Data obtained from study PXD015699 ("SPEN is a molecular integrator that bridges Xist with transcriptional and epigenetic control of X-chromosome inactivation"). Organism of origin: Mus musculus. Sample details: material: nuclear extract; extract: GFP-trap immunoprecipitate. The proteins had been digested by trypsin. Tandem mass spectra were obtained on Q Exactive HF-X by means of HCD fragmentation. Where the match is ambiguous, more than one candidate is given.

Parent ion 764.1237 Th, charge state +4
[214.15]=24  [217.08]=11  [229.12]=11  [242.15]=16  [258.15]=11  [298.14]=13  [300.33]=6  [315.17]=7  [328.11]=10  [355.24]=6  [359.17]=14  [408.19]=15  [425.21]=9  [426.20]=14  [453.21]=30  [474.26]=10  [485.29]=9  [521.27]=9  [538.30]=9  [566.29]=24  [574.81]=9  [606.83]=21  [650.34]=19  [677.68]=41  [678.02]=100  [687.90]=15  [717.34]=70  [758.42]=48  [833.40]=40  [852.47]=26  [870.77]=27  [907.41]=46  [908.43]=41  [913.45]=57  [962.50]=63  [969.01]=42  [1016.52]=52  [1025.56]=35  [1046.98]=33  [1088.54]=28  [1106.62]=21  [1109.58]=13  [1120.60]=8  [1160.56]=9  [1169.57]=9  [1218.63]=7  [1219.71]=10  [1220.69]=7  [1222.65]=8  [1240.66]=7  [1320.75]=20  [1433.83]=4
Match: ESVQILRDWLYEHRYNAYPSEQEK
Conf.: possible, 60%
Runners-up: another sequence or form, possible, 40%
Measured neutral mass: 3052.466 Da
Explained peaks: y6 (717.34); y6^2 (359.17); y14^2 (907.41); y20^3 (870.77); b2 +ES (217.08); b10 (1240.66); b14^2 (913.45); y2-H2O (258.15); b3-H2O (298.14); b4-H2O (426.20); b9-H2O (1109.58); b10-H2O (1222.65); b18-NH3^2 (1160.56); int SVQ (315.17); int QIL (355.24)